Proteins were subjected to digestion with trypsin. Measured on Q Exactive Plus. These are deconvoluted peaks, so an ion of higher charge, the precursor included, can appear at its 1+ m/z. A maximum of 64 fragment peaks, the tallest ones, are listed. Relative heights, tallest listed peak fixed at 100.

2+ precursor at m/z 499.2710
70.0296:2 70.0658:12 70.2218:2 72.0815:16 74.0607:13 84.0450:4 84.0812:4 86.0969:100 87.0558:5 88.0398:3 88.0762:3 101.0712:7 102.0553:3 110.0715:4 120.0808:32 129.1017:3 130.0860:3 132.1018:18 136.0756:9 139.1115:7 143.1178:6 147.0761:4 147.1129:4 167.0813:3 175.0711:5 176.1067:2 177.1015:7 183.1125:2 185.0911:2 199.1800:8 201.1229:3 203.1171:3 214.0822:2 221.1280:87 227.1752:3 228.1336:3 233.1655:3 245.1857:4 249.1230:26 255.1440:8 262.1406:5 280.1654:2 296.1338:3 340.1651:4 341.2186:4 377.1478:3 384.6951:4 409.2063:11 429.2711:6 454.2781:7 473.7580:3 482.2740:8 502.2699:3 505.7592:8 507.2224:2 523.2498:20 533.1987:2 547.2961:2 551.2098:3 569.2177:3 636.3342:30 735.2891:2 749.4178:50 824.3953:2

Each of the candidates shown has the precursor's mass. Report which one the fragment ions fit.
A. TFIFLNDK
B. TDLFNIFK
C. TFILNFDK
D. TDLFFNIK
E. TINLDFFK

Candidate C. How many b and y ions match? 5 for A, 1 for B, 7 for C, 1 for D and 1 for E.

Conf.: confident, 99%
Peak identities:
* 74.0607 = a1
* 84.0812 = Imm-K-NH3
* 86.0969 = Imm-L/I
* 87.0558 = Imm-N
* 88.0398 = Imm-D
* 120.0808 = Imm-F
* 129.1017 = y1-H2O
* 130.0860 = y1-NH3
* 147.1129 = y1
* 199.1800 = int(IL-CO)
* 221.1280 = a2
* 227.1752 = int(IL)
* 228.1336 = int(LN)
* 249.1230 = b2
* 262.1406 = y2
* 341.2186 = int(ILN)
* 377.1478 = int(NFD)
* 409.2063 = y3
* 523.2498 = y4
* 636.3342 = y5
* 749.4178 = y6